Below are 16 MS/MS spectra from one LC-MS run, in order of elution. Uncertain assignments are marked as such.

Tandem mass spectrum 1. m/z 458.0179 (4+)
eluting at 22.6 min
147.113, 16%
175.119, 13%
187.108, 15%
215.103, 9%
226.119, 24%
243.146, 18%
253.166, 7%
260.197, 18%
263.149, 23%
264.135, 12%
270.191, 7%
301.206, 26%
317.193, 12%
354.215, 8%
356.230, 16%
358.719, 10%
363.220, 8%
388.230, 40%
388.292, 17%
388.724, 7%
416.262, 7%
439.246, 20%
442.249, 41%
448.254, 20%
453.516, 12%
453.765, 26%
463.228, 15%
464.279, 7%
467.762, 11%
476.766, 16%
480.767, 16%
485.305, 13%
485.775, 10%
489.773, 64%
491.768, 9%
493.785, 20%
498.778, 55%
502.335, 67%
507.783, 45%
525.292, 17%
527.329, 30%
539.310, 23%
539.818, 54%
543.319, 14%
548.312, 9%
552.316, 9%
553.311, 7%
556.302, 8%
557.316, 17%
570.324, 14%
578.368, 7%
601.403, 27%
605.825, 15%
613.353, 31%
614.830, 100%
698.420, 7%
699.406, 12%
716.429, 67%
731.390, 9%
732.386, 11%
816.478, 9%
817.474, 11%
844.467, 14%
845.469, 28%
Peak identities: 147.113 is y1, 187.108 is int VD-CO, 215.103 is int VD, 243.146 is int NK, 253.166 is b2-NH3, 260.197 is y2, 270.191 is b2, 301.206 is y5++, 354.215 is b6-H2O++, 356.230 is int NKL, 358.719 is y6++, 363.220 is b6++, 388.292 is y3, 448.254 is b8-H2O++, 453.516 is prec-H2O++++, 453.765 is prec-NH3++++, 485.305 is y4-NH3, 498.778 is b9-H2O++, 502.335 is y4, 507.783 is b9++, 527.329 is b4, 548.312 is b10-H2O++, 557.316 is b10++, 601.403 is y5, 605.825 is b11-H2O++, 614.830 is b11++, 698.420 is y6-H2O, 699.406 is y6-NH3, 716.429 is y6
Candidate sequences:
#1 IREKPTSTTVDVNKLK (0.99)
Mods: none; Molecular formula: C79H141N23O26; Precursor error: +0.4 ppm; Bonds covered: 10 of 15

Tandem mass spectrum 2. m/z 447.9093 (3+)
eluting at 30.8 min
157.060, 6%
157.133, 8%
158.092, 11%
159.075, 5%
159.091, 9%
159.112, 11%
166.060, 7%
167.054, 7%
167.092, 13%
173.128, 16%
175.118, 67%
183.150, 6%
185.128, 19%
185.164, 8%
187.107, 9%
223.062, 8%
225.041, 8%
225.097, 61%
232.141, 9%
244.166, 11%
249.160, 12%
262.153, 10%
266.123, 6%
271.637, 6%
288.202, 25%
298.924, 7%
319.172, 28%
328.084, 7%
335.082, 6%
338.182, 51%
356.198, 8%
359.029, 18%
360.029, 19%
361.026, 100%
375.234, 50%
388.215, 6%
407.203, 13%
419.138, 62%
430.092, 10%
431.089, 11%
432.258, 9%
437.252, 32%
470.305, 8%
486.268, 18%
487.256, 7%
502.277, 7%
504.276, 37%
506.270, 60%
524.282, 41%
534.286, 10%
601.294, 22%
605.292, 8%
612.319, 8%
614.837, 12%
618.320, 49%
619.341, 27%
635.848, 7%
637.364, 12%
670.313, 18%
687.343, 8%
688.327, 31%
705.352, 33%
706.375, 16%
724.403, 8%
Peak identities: 158.092 is y1-NH3, 159.112 is int VS-CO, 175.118 is y1, 187.107 is int VS, 225.097 is b2, 288.202 is y2, 338.182 is b3, 375.234 is y3, 437.252 is b4, 486.268 is y4-H2O, 504.276 is y4, 506.270 is b5-H2O, 524.282 is b5, 601.294 is y5-NH3, 618.320 is y5, 637.364 is b6, 687.343 is y6-H2O, 688.327 is y6-NH3, 705.352 is y6, 724.403 is b7
Candidate sequences:
#1 SHLVSLSNESLR (0.99)
Mods: none; Molecular formula: C56H96N18O20; Precursor error: +0.9 ppm; Bonds covered: 10 of 11

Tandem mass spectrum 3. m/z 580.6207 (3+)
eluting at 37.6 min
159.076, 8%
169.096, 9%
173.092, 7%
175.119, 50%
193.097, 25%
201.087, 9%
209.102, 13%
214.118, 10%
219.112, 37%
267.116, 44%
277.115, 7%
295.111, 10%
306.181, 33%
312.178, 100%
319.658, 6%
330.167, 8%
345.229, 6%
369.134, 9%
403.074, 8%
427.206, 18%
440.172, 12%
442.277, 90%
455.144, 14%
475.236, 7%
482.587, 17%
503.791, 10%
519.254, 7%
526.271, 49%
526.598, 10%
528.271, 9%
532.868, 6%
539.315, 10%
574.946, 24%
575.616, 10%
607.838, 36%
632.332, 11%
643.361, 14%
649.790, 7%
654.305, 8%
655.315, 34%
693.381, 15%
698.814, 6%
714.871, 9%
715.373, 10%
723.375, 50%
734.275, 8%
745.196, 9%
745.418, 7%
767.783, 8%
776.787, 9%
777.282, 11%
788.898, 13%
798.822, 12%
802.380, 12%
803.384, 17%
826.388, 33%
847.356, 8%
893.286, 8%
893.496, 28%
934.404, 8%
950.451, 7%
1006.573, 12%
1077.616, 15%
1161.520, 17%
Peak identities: 175.119 is y1, 209.102 is int AH, 267.116 is a2, 295.111 is b2, 345.229 is y3, 369.134 is int C[Carbamidomethyl]AH, 440.172 is int C[Carbamidomethyl]AHA, 442.277 is y4, 455.144 is b3, 482.587 is y13+++, 503.791 is y9++, 539.315 is y10++, 574.946 is prec-NH3+++, 607.838 is y11++, 643.361 is y12++, 649.790 is b11++, 693.381 is y6, 714.871 is y13-NH3++, 715.373 is y13-NH3++ isotope, 723.375 is y13++, 734.275 is b6, 788.898 is y14++, 847.356 is b7, 893.496 is y8, 934.404 is b8, 1006.573 is y9, 1077.616 is y10, 1161.520 is b10
Candidate sequences:
#1 YMC[Carbamidomethyl]AHAISLNHPGIR (0.99)
Mods: carbamidomethylation on C3; Molecular formula: C75H118N24O20S2; Precursor error: +0.4 ppm; Bonds covered: 13 of 14

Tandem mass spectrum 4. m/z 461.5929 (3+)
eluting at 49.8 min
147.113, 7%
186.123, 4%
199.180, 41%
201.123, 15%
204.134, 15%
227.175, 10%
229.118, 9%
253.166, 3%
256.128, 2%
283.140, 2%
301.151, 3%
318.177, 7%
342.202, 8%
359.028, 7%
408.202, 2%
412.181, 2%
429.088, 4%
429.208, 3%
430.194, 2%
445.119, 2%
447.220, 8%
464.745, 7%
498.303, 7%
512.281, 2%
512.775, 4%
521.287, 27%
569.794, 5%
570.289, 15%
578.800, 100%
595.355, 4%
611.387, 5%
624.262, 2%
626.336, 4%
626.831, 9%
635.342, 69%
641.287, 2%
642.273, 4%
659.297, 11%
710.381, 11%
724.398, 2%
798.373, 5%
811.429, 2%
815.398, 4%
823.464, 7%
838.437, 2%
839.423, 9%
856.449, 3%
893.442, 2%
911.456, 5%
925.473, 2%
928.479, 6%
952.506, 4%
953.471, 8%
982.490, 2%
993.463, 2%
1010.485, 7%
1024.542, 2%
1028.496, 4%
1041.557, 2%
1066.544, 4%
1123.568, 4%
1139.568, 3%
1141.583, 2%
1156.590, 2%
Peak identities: 147.113 is y1, 186.123 is y2-H2O, 199.180 is a2, 201.123 is int LD-CO, 204.134 is y2, 227.175 is b2, 229.118 is int LD, 301.151 is y3-NH3, 318.177 is y3, 342.202 is b3, 408.202 is y7++, 429.208 is y4-H2O, 430.194 is y4-NH3, 447.220 is y4, 464.745 is y8++, 498.303 is int DLLR, 512.281 is y9-H2O++, 512.775 is y9-NH3++, 521.287 is y9++, 569.794 is y10-H2O++, 570.289 is y10-NH3++, 578.800 is y10++, 626.336 is y11-H2O++, 626.831 is y11-NH3++, 635.342 is y11++, 641.287 is y6-H2O, 642.273 is y6-NH3, 659.297 is y6, 798.373 is y7-NH3, 815.398 is y7, 911.456 is y8-NH3, 928.479 is y8, 1024.542 is y9-NH3, 1041.557 is y9, 1139.568 is y10-NH3, 1156.590 is y10
Candidate sequences:
#1 ILDLLRPDENGK (0.99)
Mods: none; Molecular formula: C60H103N17O20; Precursor error: +0.2 ppm; Bonds covered: 10 of 11

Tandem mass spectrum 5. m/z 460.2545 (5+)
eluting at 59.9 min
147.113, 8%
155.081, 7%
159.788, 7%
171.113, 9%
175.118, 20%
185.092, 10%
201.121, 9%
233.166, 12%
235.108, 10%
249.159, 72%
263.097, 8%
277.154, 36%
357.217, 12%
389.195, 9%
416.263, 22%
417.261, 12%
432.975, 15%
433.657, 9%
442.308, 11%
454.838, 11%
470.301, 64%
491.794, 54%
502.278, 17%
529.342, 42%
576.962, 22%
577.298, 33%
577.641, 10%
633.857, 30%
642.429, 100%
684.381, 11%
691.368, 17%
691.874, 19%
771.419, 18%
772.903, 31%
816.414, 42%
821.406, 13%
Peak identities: 175.118 is y1, 357.217 is b3, 470.301 is b4, 491.794 is y9++, 576.962 is y15+++, 577.298 is y15+++ isotope, 633.857 is y11++, 691.368 is y12++, 691.874 is y12++ isotope, 772.903 is y13++, 816.414 is y14++
Candidate sequences:
#1 KEVIVPSYDFHPIRPTTAAR (0.90)
Mods: none; Molecular formula: C105H165N29O29; Precursor error: +1.4 ppm; Bonds covered: 9 of 19

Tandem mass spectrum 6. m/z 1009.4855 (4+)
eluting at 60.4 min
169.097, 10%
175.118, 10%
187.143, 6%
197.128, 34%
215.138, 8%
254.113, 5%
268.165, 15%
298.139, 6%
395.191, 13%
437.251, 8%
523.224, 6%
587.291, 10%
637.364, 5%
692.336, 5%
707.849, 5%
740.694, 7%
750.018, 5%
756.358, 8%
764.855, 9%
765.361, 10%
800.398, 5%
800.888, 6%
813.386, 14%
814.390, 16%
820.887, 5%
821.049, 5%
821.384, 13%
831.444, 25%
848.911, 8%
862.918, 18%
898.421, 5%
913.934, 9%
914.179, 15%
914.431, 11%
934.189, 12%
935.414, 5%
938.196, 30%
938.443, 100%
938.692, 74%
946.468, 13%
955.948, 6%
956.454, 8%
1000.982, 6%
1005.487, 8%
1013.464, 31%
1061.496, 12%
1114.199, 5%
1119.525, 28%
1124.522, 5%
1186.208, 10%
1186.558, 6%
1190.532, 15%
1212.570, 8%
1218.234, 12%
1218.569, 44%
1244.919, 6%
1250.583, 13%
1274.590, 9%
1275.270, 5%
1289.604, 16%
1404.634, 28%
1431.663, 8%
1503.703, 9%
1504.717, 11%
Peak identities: 175.118 is y1, 187.143 is a2, 197.128 is b2-H2O, 215.138 is b2, 268.165 is b3-H2O, 298.139 is int PAE, 395.191 is int PPAE, 437.251 is y3, 523.224 is int PNSSH, 637.364 is y5, 820.887 is y14++, 831.444 is y7, 938.196 is y35++++, 938.443 is y35++++ isotope, 938.692 is y35++++ 2nd isotope, 946.468 is y8, 955.948 is y36++++, 1013.464 is y18++, 1061.496 is y9, 1190.532 is y10, 1218.234 is y34+++, 1218.569 is y34+++ isotope, 1250.583 is y35+++, 1289.604 is y11, 1404.634 is y12, 1503.703 is y13, 1504.717 is y13 isotope
Candidate sequences:
#1 LTAPPAEPAARPEASAHENVPNSSHVDVEDDGHSIYVR (0.90)
Mods: none; Molecular formula: C172H264N52O61; Precursor error: -0.6 ppm; Bonds covered: 15 of 37

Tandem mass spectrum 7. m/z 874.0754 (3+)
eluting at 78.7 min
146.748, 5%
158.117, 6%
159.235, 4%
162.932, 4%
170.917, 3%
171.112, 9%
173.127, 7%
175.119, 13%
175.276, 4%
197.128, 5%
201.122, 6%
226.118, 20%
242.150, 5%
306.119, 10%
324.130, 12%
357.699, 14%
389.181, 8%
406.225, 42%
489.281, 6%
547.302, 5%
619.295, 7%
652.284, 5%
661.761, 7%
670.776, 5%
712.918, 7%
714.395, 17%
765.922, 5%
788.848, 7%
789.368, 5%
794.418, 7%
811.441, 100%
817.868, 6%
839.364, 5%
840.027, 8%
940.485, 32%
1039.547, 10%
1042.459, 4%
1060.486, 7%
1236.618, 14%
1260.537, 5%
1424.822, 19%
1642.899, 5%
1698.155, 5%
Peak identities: 171.112 is b2, 173.127 is int TV-CO, 175.119 is y1, 201.122 is int TV, 226.118 is int PQ, 242.150 is b3, 357.699 is y6++, 389.181 is int PQY, 406.225 is y7++, 489.281 is y4, 714.395 is y6, 794.418 is y7-NH3, 811.441 is y7, 940.485 is y8, 1039.547 is y9
Candidate sequences:
#1 GIAPQYFSEEDENTVEPPQSVQR (0.90)
Mods: none; Molecular formula: C113H170N30O42; Precursor error: -1.7 ppm; Bonds covered: 8 of 22

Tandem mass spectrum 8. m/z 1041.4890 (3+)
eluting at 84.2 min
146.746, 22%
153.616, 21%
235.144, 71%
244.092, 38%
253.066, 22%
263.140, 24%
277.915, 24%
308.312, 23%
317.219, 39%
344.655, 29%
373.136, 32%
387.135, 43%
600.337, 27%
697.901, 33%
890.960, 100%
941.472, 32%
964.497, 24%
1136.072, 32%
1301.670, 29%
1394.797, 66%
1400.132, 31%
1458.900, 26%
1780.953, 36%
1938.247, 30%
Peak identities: 235.144 is a2, 244.092 is int DQ, 263.140 is b2, 317.219 is y3, 373.136 is int DQE, 387.135 is int PC[Carbamidomethyl]E, 600.337 is y6, 697.901 is y13++, 890.960 is y16++, 941.472 is y17++, 1394.797 is y13, 1780.953 is y16
Candidate sequences:
#1 YVDQEDSSSTETPC[Carbamidomethyl]EPVTEIVRPADGLK (0.60)
#2 something else (0.40)

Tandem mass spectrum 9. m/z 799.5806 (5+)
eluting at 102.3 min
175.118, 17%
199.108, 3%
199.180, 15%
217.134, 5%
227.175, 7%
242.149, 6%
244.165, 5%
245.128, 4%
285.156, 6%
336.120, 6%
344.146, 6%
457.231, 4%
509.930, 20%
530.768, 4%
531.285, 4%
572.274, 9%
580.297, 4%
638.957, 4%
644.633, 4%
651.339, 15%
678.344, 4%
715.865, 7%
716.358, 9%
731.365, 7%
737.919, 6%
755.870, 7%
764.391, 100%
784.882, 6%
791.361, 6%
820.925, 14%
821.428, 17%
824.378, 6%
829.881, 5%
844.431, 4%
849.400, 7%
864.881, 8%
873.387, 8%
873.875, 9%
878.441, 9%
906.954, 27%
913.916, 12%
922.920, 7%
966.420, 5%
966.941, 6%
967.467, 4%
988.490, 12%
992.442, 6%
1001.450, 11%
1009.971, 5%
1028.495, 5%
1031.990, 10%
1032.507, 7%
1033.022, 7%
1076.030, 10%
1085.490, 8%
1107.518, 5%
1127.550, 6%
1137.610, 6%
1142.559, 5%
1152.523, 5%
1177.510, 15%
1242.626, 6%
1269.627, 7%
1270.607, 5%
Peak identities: 175.118 is y1, 217.134 is a2, 242.149 is int LQ, 245.128 is b2, 336.120 is int YGD, 509.930 is y13+++, 530.768 is y9++, 644.633 is b17+++, 651.339 is y11++, 678.344 is y6, 715.865 is y12++, 755.870 is y13-NH3++, 764.391 is y13++, 820.925 is y14++, 821.428 is y14++ isotope, 829.881 is b14++, 864.881 is b15-NH3++, 873.387 is b15++, 878.441 is y15++, 906.954 is y16++, 913.916 is b16-H2O++, 922.920 is b16++, 966.420 is b17++, 988.490 is y17++, 1001.450 is b18-NH3++, 1009.971 is b18++, 1031.990 is y18++, 1177.510 is b21++
Candidate sequences:
#1 FPSMNKPQFDHQNSSVSSYGDLPELQRPETSSLDR (0.90)
Mods: none; Molecular formula: C171H261N49O60S; Precursor error: +1.7 ppm; Bonds covered: 15 of 34; Source protein: Regulator of Vps4 activity in the MVB pathway protein (AN1_LOCUS3453, A0A654EF48); Residues: 534-568

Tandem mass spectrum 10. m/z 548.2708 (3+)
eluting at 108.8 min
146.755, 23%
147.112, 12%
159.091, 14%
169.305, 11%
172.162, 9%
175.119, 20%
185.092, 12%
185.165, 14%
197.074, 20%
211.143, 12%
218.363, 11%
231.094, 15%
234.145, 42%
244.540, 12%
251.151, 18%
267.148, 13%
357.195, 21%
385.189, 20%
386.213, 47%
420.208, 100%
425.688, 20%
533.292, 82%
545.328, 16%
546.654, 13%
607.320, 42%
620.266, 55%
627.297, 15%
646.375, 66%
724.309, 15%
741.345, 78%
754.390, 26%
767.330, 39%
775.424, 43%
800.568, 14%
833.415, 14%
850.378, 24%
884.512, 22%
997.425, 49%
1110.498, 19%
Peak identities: 147.112 is y1, 234.145 is y2, 267.148 is y5++, 420.208 is y4, 425.688 is b7-H2O++, 533.292 is y5, 620.266 is b5, 646.375 is y6, 767.330 is b6, 775.424 is y7, 850.378 is b7-H2O, 997.425 is b8, 1110.498 is b9
Candidate sequences:
#1 KNDFDFTELLGESK (0.99)
Mods: none; Molecular formula: C73H111N17O26; Precursor error: +1.2 ppm; Bonds covered: 8 of 13

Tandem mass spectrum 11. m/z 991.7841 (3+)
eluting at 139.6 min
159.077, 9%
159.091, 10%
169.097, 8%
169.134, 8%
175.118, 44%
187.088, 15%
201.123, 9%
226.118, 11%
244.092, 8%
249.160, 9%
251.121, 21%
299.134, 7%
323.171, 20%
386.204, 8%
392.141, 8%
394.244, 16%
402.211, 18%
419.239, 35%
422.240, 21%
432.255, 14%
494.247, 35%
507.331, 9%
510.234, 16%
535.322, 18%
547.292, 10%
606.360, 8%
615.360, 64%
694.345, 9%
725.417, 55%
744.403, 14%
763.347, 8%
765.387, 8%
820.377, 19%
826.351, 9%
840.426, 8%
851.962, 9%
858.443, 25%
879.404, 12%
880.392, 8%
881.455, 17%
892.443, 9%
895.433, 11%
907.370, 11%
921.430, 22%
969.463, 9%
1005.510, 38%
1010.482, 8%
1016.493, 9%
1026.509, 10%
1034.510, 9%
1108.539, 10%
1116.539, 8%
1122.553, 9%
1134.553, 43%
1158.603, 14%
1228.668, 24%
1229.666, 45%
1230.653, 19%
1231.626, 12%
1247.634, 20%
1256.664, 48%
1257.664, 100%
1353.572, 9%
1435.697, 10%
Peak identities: 175.118 is y1, 251.121 is a2, 402.211 is y3-NH3, 419.239 is y3, 615.360 is y5, 744.403 is y6, 840.426 is y7-H2O, 858.443 is y7, 907.370 is b7, 1005.510 is y8, 1116.539 is y9-H2O, 1134.553 is y9, 1247.634 is y10, 1435.697 is y12
Candidate sequences:
#1 MFQTDFHPAYDANGMIEFNEPVPFR (0.90)
Mods: none; Molecular formula: C136H189N33O39S2; Precursor error: +1.4 ppm; Bonds covered: 10 of 24

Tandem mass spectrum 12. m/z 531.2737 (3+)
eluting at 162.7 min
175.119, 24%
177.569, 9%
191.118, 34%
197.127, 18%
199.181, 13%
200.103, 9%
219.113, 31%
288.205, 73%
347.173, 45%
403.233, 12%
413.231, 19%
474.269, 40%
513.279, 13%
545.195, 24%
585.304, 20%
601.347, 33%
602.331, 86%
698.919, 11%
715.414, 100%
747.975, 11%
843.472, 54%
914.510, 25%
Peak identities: 175.119 is y1, 191.118 is int FA-CO, 200.103 is int AQ, 219.113 is int FA, 288.205 is y2, 347.173 is int FAQ, 403.233 is y3, 413.231 is y7-H2O++, 474.269 is y4, 585.304 is y5-NH3, 602.331 is y5, 715.414 is y6, 843.472 is y7, 914.510 is y8
Candidate sequences:
#1 [Acetyl]-M[Oxidation]DILFAQIQADLR (0.90)
Mods: acetylation on the N-terminus and oxidation on M1; Molecular formula: C70H114N18O22S; Precursor error: -5.2 ppm; Bonds covered: 8 of 12

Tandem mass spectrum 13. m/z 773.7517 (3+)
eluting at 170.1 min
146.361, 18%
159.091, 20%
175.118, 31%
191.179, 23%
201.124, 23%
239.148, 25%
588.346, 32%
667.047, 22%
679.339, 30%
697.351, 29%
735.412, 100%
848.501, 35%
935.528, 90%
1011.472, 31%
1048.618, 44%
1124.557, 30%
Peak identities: 175.118 is y1, 201.124 is int LS, 588.346 is y5, 679.339 is b7-H2O, 697.351 is b7, 735.412 is y6, 848.501 is y7, 935.528 is y8, 1011.472 is b10, 1048.618 is y9, 1124.557 is b11
Candidate sequences:
#1 EGSPVNLGEQIFLSIFNVVTR (0.90)
Mods: none; Molecular formula: C105H167N27O32; Precursor error: +2.7 ppm; Bonds covered: 9 of 20

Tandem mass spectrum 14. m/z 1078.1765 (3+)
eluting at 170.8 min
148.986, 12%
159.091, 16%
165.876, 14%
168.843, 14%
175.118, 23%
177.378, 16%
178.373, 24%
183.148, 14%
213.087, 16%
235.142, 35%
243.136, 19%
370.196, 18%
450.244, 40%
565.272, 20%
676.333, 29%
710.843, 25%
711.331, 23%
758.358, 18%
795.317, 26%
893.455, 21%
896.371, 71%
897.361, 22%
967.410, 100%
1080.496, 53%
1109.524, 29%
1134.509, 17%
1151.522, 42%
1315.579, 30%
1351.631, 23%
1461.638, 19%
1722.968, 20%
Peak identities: 175.118 is y1, 235.142 is a2, 450.244 is y3, 565.272 is y4, 795.317 is y6, 896.371 is y7, 967.410 is y8, 1080.496 is y9, 1134.509 is y10-NH3, 1151.522 is y10, 1461.638 is y12
Candidate sequences:
#1 YVPETLMHALSELESAFYALATDDDFQR (0.90)
Mods: none; Molecular formula: C145H214N34O48S; Precursor error: +0.2 ppm; Bonds covered: 9 of 27

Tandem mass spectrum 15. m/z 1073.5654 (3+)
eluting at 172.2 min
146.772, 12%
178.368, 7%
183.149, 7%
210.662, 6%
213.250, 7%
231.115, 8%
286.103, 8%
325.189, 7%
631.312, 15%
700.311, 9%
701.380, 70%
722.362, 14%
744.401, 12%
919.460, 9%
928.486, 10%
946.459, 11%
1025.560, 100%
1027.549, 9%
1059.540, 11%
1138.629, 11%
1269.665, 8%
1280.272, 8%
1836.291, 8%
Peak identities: 231.115 is b2, 631.312 is b6, 701.380 is y7, 744.401 is b7, 946.459 is b9, 1025.560 is y11, 1059.540 is b10, 1138.629 is y12, 1269.665 is y13
Candidate sequences:
#1 MVADTLLSDITDSVFDLIMLPGGLPGGETLK (0.90)
Mods: none; Molecular formula: C143H236N32O47S2; Precursor error: +7.5 ppm; Bonds covered: 9 of 30

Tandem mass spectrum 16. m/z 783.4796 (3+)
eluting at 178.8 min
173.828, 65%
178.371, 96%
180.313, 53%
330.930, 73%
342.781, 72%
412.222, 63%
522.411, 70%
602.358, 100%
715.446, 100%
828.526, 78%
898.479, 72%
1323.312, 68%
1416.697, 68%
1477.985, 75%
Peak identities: 602.358 is y5, 715.446 is y6, 828.526 is y7, 898.479 is b8
Candidate sequences:
#1 EQSLVDLLIPSLVLLISVLQR (0.60)
#2 something else (0.40)

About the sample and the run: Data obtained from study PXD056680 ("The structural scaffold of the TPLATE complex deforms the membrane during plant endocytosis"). Sample organism: Arabidopsis thaliana. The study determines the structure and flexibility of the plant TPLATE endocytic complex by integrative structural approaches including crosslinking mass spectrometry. Cleaved with trypsin.